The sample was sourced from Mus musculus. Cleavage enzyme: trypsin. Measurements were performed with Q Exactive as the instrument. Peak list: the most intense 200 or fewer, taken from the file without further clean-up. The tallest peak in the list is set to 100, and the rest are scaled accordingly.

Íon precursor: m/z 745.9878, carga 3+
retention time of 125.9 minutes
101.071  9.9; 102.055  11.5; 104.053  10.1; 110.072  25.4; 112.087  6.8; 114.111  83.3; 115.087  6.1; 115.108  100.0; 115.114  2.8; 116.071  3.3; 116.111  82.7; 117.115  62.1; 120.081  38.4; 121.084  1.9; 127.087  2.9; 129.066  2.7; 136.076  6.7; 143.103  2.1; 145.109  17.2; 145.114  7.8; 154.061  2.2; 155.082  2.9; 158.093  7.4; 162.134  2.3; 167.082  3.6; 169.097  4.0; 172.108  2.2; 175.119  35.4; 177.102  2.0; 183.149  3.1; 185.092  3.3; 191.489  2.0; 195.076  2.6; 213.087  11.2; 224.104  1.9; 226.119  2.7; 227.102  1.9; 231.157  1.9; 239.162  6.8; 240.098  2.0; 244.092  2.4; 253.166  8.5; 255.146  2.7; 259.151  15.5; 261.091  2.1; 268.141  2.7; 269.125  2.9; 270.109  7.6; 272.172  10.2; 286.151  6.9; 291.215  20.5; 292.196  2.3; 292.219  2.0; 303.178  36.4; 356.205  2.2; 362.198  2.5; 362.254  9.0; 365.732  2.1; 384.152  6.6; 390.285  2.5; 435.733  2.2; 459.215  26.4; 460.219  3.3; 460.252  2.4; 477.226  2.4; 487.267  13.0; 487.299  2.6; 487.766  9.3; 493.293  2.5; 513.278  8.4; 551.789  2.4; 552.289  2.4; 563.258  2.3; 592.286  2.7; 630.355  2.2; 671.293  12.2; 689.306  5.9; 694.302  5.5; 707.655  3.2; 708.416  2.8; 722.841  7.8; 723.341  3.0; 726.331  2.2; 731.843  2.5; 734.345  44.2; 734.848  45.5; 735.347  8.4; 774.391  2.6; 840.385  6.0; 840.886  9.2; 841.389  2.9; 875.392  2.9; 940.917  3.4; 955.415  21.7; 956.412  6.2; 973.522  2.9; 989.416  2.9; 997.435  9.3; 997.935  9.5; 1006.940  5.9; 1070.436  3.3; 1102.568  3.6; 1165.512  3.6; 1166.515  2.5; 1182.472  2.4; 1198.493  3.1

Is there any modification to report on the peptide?
Yes, the peptide carries an iTRAQ 4-plex tag on the N-terminus and phosphorylation on S3.

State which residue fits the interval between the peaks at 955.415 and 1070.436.
Observed 115.021, residue mass 115.027, matched to aspartate (D).

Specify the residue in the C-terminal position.
Arginine (R)

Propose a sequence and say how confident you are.
(itraq4)-NMS(ph)PDLRQDFNMMEQR
Confidence in the match: almost certain, 99%
Could also be: none

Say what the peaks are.
imm. Q: 101.07
imm. E: 102.06
imm. M: 104.05
imm. R-17: 112.09
tag reporter: 114.11
tag reporter: 115.11
tag reporter: 115.11
tag reporter: 116.11
tag reporter: 117.12
imm. F: 120.08
imm. F+i: 121.08
cleaved tag: 145.11
y1-17: 158.09
y1: 175.12
internal-PD-28: 185.09
internal-PD: 213.09
a1: 231.16
internal-QD: 244.09
b1: 259.15
internal-ME: 261.09
y2-17: 286.15
y2: 303.18
a2: 362.20
b3-98: 459.22
b3-98+i: 460.22
internal-DLRQ: 513.28
y4: 563.26
b9-98^2: 592.29
b5-98: 671.29
y5: 694.30
b11-98^2: 722.84
b11-98^2+i: 723.34
y11^2: 734.35
y11^2+i: 734.85
y11^2+2i: 735.35
y13^2: 840.39
y13^2+i: 840.89
y13^2+2i: 841.39
y7: 955.42
y7+i: 956.41
y15^2: 989.42
y8: 1070.44
y9: 1198.49